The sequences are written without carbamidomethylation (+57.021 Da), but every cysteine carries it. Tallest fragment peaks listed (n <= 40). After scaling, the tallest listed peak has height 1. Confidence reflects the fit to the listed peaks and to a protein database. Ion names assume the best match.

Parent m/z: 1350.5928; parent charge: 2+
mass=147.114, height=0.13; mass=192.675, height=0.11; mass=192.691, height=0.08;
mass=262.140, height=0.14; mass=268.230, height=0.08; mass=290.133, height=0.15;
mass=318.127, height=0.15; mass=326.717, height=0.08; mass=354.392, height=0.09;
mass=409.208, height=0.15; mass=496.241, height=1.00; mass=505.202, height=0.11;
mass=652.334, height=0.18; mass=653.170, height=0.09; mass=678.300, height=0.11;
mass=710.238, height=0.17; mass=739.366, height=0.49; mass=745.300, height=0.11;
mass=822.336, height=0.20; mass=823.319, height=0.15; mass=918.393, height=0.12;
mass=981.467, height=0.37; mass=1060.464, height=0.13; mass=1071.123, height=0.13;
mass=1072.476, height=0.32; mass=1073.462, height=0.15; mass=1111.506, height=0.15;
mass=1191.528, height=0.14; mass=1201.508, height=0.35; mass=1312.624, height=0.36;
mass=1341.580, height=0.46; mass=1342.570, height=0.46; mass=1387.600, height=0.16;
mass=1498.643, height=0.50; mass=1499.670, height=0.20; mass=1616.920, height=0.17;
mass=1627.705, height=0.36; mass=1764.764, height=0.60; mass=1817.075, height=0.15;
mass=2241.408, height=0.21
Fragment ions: 147.11 y1, 262.14 y2, 290.13 a2, 318.13 b2, 409.21 y3, 496.24 y4, 505.20 internal-FDNQ, 652.33 y6, 739.37 y7, 822.34 b6, 918.39 b7-NH3, 981.47 y9, 1060.46 y19 2+, 1072.48 b8, 1191.53 y21 2+, 1201.51 b9, 1312.62 y12, 1341.58 p-NH3 2+, 1387.60 b11, 1498.64 y14, 1627.71 y15, 1764.76 y16
Best candidate: MWFDNQIHEADTTENQSGVSFDK selected as M+1, probability 90%
Modifications: none
Theoretical neutral mass: 2698.1606 Da
Neutral mass: 2699.171 Da (M+1 peak)

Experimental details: The specimen is from Homo sapiens. Fragmentation type: HCD.